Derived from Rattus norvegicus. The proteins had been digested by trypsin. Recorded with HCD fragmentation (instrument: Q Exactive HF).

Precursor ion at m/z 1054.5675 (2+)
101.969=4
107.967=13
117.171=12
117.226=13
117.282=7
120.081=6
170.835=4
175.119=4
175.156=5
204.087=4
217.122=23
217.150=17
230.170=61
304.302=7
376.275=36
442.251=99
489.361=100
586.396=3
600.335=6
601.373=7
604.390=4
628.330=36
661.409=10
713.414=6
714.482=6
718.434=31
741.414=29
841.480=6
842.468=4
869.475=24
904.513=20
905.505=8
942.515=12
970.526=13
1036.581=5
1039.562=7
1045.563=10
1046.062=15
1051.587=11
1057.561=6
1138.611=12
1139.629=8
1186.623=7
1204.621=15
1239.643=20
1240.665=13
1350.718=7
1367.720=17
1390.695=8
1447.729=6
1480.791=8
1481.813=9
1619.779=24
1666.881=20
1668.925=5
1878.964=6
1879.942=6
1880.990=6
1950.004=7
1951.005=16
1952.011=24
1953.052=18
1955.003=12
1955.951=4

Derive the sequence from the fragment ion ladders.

Precursor (2+) at m/z 1054.5675: neutral mass 2107.120 Da.

The y ions, taken from the C-terminus, build up from water plus a proton (19.018):
y1 376.275: +357.257 = K(+229.16)
y2 489.361: +113.086 = L/I
y3 604.390: +115.029 = D
y4 661.409: +57.019 = G
y5 718.434: +57.025 = G
y6 904.513: +186.079 = W
y7 1051.587: +147.074 = F
y8 1138.611: +87.024 = S
y9 1239.643: +101.032 = T
y10 1367.720: +128.077 = Q
y11 1480.791: +113.071 = L/I
y12 1666.881: +186.090 = W
Remaining mass between the last y ion and MH+: 441.25 = a gap that fits D + P, after taking off the terminal +229.16 (order open)

b ions in order from the N-terminus, measured from a proton (1.007):
b2 442.251: +441.244 = a gap that fits D + P, after taking off the terminal +229.16 (order open)
b3 628.330: +186.079 = W
b4 741.414: +113.084 = L/I
b5 869.475: +128.061 = Q
b6 970.526: +101.051 = T
b7 1057.561: +87.035 = S
b8 1204.621: +147.060 = F
b9 1390.695: +186.074 = W
b10 1447.729: +57.034 = G
b12 1619.779: +172.050 = a gap that fits D + G (order open)
Final b -> MH+ less water: 470.34 = a gap that fits K(+229.16) + L/I (order open)

Reading, N- to C-terminus: <441.244>WLQTSFWGGDLK(+229.16) (unresolved stretches are given as masses). Any L could be I.

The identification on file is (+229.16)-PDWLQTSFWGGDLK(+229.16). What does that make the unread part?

441.244: (+229.16)-PD, 441.243 by calculation
Total: 2107.114 Da calculated, 2107.120 Da from the precursor.

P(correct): 99%
Peak assignments: 376.275 [y1] | 489.361 [y2] | 604.390 [y3] | 661.409 [y4] | 718.434 [y5] | 904.513 [y6] | 1051.587 [y7] | 1138.611 [y8] | 1239.643 [y9] | 1367.720 [y10] | 1480.791 [y11] | 1666.881 [y12] | 442.251 [b2] | 628.330 [b3] | 741.414 [b4] | 869.475 [b5] | 970.526 [b6] | 1057.561 [b7] | 1204.621 [b8] | 1390.695 [b9] | 1447.729 [b10] | 1619.779 [b12] | 1039.562 [b7-H2O] | 1186.623 [b8-H2O] | 600.335 [a3] | 841.480 [a5] | 1045.563 [precursor-H2O++] | 1046.062 [precursor-NH3++] | 120.081 [immonium F] | 230.170 [tag ion]